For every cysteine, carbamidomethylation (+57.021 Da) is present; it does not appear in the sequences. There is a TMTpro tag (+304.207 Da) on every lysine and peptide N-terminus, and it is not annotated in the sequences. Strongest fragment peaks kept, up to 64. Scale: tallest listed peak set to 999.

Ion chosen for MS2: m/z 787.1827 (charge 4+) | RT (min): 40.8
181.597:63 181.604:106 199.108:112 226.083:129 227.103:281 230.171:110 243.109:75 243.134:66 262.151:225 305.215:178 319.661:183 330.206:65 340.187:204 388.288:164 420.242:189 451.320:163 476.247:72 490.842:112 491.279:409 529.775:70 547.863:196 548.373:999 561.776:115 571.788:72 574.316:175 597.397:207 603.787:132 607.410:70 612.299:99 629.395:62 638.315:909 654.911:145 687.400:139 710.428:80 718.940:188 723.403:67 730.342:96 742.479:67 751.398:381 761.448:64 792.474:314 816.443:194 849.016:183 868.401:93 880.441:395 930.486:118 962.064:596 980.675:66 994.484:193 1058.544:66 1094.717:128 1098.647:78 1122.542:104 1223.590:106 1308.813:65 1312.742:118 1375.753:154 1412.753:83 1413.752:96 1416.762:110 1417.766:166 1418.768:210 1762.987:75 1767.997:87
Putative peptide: DAM(ox)LENQTPELFQDVNKPK (0.99)
Elemental formula: C120[13C]21H228N28[15N]6O43S
Monoisotopic mass: 3144.6947 Da
Precursor mass error: +2.2 ppm
Matched intensity: 72%
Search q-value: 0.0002
Protein: Fatty acid synthase (Fasn, P19096)
Protein's organism: Mus musculus
Residues the ladder does not order: P9-E10
Labelled peaks:
int(TP)	199.108
int(PE)	227.103
int(NQ)	243.109
int(LE)	243.134
cleaved tag	305.215
int(PEL)	340.187
b1	420.242
y1	451.320
y3^2	490.842
b2	491.279
y4^2	547.863
y2	548.373
b3-CH4SO	574.316
y5^2	597.397
b3	638.315
y6^2	654.911
b4-CH4SO	687.400
y7-NH3^2	710.428
y7^2	718.940
a4	723.403
int(PELFQD)	730.342
b4	751.398
int(DVNK)	761.448
y8^2	792.474
b5-CH4SO	816.443
y9^2	849.016
b5	880.441
b6-CH4SO	930.486
y11^2	962.064
y3	980.675
b6	994.484
b7-CH4SO	1058.544
y4	1094.717
b7	1122.542
b8	1223.590
y6	1308.813

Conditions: Species sampled: Mus musculus. Experimental condition: multiplex: pooled TMTpro-16plex channels of mixed experimental conditions. Proteins were subjected to digestion with trypsin. Acquired on Orbitrap Eclipse with HCD.